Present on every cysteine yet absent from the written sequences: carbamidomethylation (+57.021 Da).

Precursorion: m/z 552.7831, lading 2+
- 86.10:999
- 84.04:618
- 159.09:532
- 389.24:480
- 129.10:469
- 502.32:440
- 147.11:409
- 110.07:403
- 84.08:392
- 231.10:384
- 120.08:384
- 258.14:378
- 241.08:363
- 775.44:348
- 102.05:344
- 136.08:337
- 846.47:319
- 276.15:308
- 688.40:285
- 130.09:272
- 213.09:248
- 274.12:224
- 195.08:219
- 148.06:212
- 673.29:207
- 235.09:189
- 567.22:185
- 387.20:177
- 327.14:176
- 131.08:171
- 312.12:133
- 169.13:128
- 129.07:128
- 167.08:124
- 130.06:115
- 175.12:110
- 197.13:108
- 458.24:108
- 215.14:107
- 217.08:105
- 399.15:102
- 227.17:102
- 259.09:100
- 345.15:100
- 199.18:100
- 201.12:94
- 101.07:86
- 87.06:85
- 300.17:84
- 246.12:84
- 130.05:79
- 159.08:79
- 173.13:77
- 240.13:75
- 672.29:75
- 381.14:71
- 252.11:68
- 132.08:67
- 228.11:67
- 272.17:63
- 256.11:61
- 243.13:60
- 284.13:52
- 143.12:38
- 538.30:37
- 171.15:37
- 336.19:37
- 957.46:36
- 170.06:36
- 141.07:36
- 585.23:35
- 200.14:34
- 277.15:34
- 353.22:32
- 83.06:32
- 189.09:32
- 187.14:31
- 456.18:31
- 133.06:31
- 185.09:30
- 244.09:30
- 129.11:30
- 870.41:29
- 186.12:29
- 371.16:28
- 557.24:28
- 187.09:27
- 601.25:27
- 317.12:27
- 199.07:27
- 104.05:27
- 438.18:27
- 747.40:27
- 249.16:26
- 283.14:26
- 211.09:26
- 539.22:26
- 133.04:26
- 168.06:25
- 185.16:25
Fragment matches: 86.10: L/I immonium, 84.04: E-H2O immonium, 159.09: W immonium, 389.24: y3, 129.10: y1-H2O, 502.32: y4, 147.11: y1, 84.08: K-NH3 immonium, 231.10: a2, 258.14: y2-H2O, 241.08: b2-H2O, 775.44: y6, 102.05: a1, 846.47: y7, 276.15: y2, 688.40: y5, 130.09: y1-NH3, 274.12: int SW, 387.20: int SWL, 327.14: int ASW-H2O, 131.08: int AS-CO, 312.12: b3-H2O, 458.24: int ASWL, 215.14: int LE-CO, 399.15: b4-H2O, 227.17: int LL, 259.09: b2, 345.15: int ASW, 199.18: int LL-CO, 300.17: int WL, 246.12: int SW-CO, 159.08: int AS, 272.17: int WL-CO, 256.11: int SW-H2O, 243.13: int LE, 336.19: y5-NH3^2+, 141.07: int AS-H2O, 585.23: b5-H2O
Peptide candidates:
#1 EEASWLLEK - 99%
Formula: C50H77N11O17 | Theoretical neutral mass: 1103.5499 Da | Bonds covered: 7 of 8

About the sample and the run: The sample originates from Mytilus edulis. The protease here was trypsin. Run on Q Exactive.